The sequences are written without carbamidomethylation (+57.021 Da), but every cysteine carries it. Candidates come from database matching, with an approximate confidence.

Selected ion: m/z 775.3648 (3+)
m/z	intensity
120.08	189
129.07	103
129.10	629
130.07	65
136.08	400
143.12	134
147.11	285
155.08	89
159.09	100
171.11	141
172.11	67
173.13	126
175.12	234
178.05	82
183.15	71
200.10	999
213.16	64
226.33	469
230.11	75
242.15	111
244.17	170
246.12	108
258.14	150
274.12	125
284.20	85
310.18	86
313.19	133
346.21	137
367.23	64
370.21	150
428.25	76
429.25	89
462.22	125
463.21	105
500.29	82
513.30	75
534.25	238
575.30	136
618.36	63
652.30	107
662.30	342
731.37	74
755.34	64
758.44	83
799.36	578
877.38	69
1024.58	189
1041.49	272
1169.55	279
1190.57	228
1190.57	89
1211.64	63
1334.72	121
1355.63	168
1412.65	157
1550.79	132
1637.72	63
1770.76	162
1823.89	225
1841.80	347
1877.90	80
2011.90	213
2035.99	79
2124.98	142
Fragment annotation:
ion	m/z
y1	175.12
y3	463.21
y4	534.25
y5	662.30
y6	799.36
y8	1041.49
y9	1169.55
y10	1355.63
y14	1770.76
y15	1841.80
y17	2011.90
y18	2124.98
b2	200.10
b3	313.19
b4	370.21
b13	1412.65
y12-NH3(2+)	755.34
y13-H2O	1637.72
y14-NH3(2+)	877.38
a2	172.11
internal LG-CO	143.12
internal LG	171.11
internal QL	242.15
internal LGI	284.20
immonium W	159.09
Best hit: AQLGIADENGWQEIHQACQR
Est. probability: 99%
Close rivals: none
Mods: only the fixed ones
Theoretical neutral mass: 2323.0764 Da
Intensity explained: 49%
Bonds covered: 14 of 19
Protein match: SH3 and multiple ankyrin repeat domains protein 1 (Shank1, Q9WV48)
Protein positions: 305-324
Organism: Rattus norvegicus
Observed mass: 2323.073 Da
Order taken from the database: A1-Q2, D7-G10, C18-Q19

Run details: The biological source of the sample is Rattus norvegicus. Cleaved with trypsin. For these measurements the instrument was Orbitrap Exploris 480.